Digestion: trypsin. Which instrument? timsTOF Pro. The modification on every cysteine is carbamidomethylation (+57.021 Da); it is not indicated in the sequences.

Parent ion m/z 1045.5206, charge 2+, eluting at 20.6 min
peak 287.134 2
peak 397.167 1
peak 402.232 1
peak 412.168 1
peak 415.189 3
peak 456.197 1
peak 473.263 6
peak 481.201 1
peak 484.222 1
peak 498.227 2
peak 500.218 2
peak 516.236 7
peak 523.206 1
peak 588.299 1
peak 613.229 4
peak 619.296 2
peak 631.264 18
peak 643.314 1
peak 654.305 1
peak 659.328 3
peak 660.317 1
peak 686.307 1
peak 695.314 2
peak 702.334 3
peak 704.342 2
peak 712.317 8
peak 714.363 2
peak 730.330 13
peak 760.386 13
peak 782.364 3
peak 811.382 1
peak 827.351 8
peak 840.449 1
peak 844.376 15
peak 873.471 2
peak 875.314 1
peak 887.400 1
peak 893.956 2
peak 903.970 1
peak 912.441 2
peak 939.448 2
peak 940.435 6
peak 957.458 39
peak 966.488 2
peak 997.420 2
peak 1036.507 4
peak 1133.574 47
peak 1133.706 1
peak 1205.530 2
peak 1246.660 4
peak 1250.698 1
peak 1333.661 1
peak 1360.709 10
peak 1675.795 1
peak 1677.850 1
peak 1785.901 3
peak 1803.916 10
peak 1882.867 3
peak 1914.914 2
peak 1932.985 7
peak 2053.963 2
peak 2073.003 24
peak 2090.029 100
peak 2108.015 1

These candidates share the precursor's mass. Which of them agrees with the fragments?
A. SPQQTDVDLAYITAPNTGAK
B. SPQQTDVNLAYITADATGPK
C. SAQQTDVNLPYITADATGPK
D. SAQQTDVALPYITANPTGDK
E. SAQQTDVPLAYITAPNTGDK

Pick C, SAQQTDVNLPYITADATGPK. b and y ions with a match: 0 for A, 6 for B, 18 for C, 9 for D and 9 for E.

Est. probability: 0.99
Assignments: y4 (402.23); y5 (473.26); y6 (588.30); y7 (659.33); y8 (760.39); y9 (873.47); y11 (1133.57); y12 (1246.66); y13 (1360.71); y17 (1803.92); y18++ (966.49); b3 (287.13); b4 (415.19); b5 (516.24); b6 (631.26); b7 (730.33); b8 (844.38); b9 (957.46); y17-H2O (1785.90); y17-NH3++ (893.96); y18-NH3 (1914.91); b5-H2O (498.23); b7-H2O (712.32); b8-NH3 (827.35); b9-H2O (939.45); b9-NH3 (940.44); a7 (702.33); precursor-H2O++ (1036.51); precursor (2090.03)